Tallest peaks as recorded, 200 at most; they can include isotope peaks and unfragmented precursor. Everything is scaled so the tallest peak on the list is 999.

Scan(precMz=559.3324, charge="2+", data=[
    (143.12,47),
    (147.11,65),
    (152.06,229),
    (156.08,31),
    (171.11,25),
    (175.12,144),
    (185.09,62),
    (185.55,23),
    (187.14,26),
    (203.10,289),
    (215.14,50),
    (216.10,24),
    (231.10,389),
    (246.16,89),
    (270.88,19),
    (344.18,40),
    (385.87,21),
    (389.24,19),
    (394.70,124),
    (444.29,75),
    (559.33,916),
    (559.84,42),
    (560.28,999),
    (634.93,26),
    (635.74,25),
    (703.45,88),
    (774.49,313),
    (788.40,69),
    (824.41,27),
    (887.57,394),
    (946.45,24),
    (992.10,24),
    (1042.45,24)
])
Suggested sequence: TELATLRVSK (confidence 90%)
Formula: C48H88N14O16; Monoisotopic mass: 1116.6503 Da; Error: -0.0 ppm; Intensity explained: 36%; Backbone bonds with an ion: 4 of 9; From protein: Large ribosomal subunit protein uL29 (rpl-35, P34662); Residues: 26-35; Species: Caenorhabditis elegans; Observed mass: 1116.650 Da; Stretches of unproven order: T1-E2, T5-S9
Annotation: 887.57 y8; 231.10 b2; 774.49 y7; 203.10 a2; 703.45 y6; 444.29 y8²⁺; 147.11 y1; 215.14 internal TL; 344.18 b3; 187.14 internal TL-CO

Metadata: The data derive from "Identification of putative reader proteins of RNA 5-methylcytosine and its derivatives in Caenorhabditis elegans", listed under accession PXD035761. Organism of origin: Caenorhabditis elegans. The sample: material: whole worm lysate, RNA bait pulldown; time: gravid adult; medium: NGM plates with E. coli HB101. Protein cleavage by trypsin. Instrument = Q Exactive. Processing: isotope clusters collapsed and converted to charge 1; other peaks left as measured.